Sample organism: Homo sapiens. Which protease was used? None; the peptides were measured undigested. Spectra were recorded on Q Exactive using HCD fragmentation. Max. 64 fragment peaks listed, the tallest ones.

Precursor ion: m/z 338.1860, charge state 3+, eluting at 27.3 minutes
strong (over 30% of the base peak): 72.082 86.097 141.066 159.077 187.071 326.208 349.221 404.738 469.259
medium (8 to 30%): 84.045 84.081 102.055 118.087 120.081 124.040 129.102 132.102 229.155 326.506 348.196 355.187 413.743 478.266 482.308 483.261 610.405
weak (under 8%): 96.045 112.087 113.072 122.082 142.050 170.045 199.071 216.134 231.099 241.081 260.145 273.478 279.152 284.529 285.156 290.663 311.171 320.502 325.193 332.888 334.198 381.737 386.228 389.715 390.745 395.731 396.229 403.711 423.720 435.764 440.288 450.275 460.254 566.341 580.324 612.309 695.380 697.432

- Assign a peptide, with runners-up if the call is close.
  GEESKRPPL
Probability correct: 99%

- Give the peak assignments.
    132.102 y1
  229.155 y2
  326.208 y3
  482.308 y4
  610.405 y5
  697.432 y6
  349.221 y6^2
  413.743 y7^2
  478.266 y8^2
  187.071 b2
  404.738 y7-H2O^2
  469.259 y8-H2O^2
  159.077 a2
  216.134 internal-SK
  84.045 imm. E-H2O
  84.081 imm. K-NH3
  86.097 imm. L/I
  102.055 imm. E
  112.087 imm. R-NH3

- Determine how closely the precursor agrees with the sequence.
  The calculated m/z comes out at 338.1856, for an error of +1.2 ppm.